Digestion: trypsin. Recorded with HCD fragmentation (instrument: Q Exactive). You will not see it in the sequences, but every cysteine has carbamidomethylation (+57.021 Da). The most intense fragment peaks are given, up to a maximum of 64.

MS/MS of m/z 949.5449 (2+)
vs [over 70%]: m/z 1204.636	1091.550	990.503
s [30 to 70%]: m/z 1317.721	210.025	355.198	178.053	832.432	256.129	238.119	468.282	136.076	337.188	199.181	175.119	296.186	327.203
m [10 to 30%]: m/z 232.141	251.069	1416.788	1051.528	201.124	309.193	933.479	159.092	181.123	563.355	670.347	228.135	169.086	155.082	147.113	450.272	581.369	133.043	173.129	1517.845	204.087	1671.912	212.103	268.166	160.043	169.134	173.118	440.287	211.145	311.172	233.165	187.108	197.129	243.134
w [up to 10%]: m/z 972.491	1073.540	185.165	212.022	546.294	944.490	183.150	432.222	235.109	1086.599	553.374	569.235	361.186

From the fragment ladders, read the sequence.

Neutral precursor mass: 1897.075 Da, from m/z 949.5449 at charge 2+.

y series read C-terminus first; origin at water plus a proton (19.018):
y1 175.119: +156.101 = R
y2 232.141: +57.022 = G
y3 361.186: +129.045 = E
y4 432.222: +71.036 = A
y? 832.432: +400.210 = a gap, left open
y? 933.479: +101.047 = T
y? 990.503: +57.024 = G
y? 1091.550: +101.047 = T
y? 1204.636: +113.086 = L/I
y? 1317.721: +113.085 = L/I
y? 1416.788: +99.067 = V
y? 1517.845: +101.057 = T
y? 1671.912: +154.067 = a mass that would fit G + P
Difference between MH+ and the last y ion: 226.17 = a mass that would fit L/I + L/I

Putting the steps together: [226.17][154.067]TVLLTGT[400.210]AEGR. This is not a full sequence. Each L may be isoleucine.

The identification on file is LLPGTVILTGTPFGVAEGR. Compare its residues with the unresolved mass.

LL weighs 226.168, for the gap of 226.17.
PG weighs 154.074, for the gap of 154.067.
PFGV weighs 400.211, for the gap of 400.210.
Peptide mass: 1897.067 Da (calculated).

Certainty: 0.99
Identified fragments: PG internal (155.08) | TV-CO internal (173.13) | y(1) (175.12) | LP-CO internal (183.15) | a(2) (199.18) | TV internal (201.12) | LP internal (211.15) | GVA internal (228.14) | y(2) (232.14) | PGT-H2O internal (238.12) | PGT internal (256.13) | LPG internal (268.17) | PGTV internal (355.20) | y(3) (361.19) | y(4) (432.22) | PGTVI internal (468.28) | a(6) (553.37) | b(6)-H2O (563.36) | b(6) (581.37) | y(8) (832.43) | y(9) (933.48) | y(10)-H2O (972.49) | y(10) (990.50) | y(11)-H2O (1073.54) | y(11) (1091.55) | y(12) (1204.64) | y(13) (1317.72) | y(14) (1416.79) | y(15) (1517.85) | y(17) (1671.91)